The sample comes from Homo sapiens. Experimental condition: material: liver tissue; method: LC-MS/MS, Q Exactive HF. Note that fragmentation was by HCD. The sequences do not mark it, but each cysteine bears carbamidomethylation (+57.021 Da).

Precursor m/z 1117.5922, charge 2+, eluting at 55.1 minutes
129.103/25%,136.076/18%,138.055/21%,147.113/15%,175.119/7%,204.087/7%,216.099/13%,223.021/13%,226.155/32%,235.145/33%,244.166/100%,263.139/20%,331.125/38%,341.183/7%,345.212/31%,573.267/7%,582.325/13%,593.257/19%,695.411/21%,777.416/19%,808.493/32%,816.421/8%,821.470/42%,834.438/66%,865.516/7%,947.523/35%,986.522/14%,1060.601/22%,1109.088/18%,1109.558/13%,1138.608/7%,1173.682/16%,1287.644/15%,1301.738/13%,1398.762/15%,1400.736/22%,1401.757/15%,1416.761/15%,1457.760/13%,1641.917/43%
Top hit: YVSQDPKDQLLLGPTYATPK
Confidence in the match: 99%
Elemental formula: C102H160N24O32
Calculated mass: 2233.1630 Da
Precursor error: +3.0 ppm
Bond coverage: 12 of 19
Protein match: Trifunctional enzyme subunit beta, mitochondrial (HADHB, P55084)
Protein's organism: Homo sapiens
Neutral mass: 2233.170 Da
Order taken from the database: Y1-V2, S3-D5, P6-K7, P14-A17
Annotation:
129.103/25% y1-H2O,136.076/18% immonium Y,138.055/21% none,147.113/15% y1,175.119/7% none,204.087/7% none,216.099/13% int SQ,223.021/13% none,226.155/32% y2-H2O,235.145/33% a2,244.166/100% y2,263.139/20% b2,331.125/38% int SQD,341.183/7% int DPK,345.212/31% y3,573.267/7% none,582.325/13% int PKDQL,593.257/19% b5,695.411/21% int PKDQLL,777.416/19% y7,808.493/32% none,816.421/8% y8-H2O,821.470/42% y15++,834.438/66% y8,865.516/7% none,947.523/35% y9,986.522/14% y18++,1060.601/22% y10,1109.088/18% prec-NH3++,1109.558/13% none,1138.608/7% none,1173.682/16% y11,1287.644/15% b11,1301.738/13% y12,1398.762/15% y13-H2O,1400.736/22% b12,1401.757/15% none,1416.761/15% y13,1457.760/13% b13,1641.917/43% y15